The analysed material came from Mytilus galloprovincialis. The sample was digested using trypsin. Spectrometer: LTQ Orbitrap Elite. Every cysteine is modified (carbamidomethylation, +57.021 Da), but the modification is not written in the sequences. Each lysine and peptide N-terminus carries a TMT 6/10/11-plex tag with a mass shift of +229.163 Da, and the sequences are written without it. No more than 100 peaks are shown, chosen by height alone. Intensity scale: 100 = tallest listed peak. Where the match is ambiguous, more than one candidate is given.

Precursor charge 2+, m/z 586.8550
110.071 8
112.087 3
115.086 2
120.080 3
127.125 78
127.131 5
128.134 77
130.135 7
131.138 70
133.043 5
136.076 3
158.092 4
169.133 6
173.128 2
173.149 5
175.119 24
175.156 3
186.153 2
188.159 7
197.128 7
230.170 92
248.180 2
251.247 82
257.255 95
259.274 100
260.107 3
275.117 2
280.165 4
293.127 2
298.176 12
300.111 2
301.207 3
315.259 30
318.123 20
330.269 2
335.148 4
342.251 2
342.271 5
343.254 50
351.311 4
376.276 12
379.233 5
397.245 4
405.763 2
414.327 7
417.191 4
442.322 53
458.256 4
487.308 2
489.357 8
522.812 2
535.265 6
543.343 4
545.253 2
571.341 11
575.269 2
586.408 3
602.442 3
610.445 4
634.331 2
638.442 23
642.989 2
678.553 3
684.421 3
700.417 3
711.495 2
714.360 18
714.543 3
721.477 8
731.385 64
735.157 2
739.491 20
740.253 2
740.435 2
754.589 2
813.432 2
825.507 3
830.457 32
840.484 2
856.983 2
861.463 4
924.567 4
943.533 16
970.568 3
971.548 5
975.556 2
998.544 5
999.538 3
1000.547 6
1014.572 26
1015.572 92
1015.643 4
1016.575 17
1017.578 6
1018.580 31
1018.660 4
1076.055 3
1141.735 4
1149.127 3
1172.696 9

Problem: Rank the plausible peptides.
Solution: IVPVTVCR
Assignment confidence: very strong

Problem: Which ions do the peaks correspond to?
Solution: {"112.087": "R-NH3 immonium", "127.125": "tag reporter", "127.131": "tag reporter", "128.134": "tag reporter", "130.135": "tag reporter", "131.138": "tag reporter", "133.043": "C(cam) immonium", "158.092": "y1-NH3+", "175.119": "y1+", "230.170": "intact tag", "280.165": "PVT-H2O internal", "298.176": "PVT internal", "315.259": "a1+", "318.123": "y2-NH3+", "335.148": "y2+", "343.254": "b1+", "397.245": "VPVT internal", "414.327": "a2+", "417.191": "y3-NH3+", "442.322": "b2+", "535.265": "y4+", "610.445": "a4+", "634.331": "y5+", "638.442": "b4+", "711.495": "a5+", "714.360": "y6-NH3+", "721.477": "b5-H2O+", "731.385": "y6+", "739.491": "b5+", "813.432": "y7-NH3+", "830.457": "y7+", "1172.696": "parent+"}

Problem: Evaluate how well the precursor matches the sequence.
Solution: The calculated value is m/z 586.8548, and the resulting error is +0.4 ppm.